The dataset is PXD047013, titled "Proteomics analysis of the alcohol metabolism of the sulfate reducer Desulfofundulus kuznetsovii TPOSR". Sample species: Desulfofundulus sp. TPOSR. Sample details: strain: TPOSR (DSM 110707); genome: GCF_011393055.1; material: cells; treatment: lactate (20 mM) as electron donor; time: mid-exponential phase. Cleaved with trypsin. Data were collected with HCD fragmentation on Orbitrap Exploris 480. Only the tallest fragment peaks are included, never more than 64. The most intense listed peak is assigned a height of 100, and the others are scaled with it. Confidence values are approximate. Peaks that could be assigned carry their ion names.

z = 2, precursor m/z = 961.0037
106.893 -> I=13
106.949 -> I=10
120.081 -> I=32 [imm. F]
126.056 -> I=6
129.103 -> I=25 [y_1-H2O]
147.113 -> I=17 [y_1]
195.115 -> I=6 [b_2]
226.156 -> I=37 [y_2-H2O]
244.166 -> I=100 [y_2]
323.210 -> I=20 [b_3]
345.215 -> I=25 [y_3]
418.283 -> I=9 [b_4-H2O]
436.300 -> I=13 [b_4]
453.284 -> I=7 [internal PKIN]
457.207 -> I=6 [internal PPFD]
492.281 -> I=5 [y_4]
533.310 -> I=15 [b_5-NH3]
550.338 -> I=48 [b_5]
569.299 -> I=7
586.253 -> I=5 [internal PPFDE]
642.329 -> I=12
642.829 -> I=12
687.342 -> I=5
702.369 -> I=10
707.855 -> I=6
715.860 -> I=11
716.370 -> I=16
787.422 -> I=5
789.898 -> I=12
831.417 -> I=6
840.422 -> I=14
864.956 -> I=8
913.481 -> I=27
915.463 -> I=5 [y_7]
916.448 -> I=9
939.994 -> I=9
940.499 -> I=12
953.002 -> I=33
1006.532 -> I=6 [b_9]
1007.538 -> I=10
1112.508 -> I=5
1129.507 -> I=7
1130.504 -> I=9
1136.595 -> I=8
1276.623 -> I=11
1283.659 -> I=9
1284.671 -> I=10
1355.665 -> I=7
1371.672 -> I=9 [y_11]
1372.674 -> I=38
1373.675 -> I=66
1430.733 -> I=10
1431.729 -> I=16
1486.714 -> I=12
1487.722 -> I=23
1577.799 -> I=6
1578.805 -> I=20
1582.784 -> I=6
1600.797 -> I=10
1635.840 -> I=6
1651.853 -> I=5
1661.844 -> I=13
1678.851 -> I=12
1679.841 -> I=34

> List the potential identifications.
PPKINPPFDEFFFTPK, probability 0.99

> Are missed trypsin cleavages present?
Missed cleavages: 1; C-terminal to K3.

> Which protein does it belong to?
sulfate adenylyltransferase (SAMN02745219_03055, A0A1M6L4S9, Desulfofundulus thermosubterraneus), residues 160 to 175.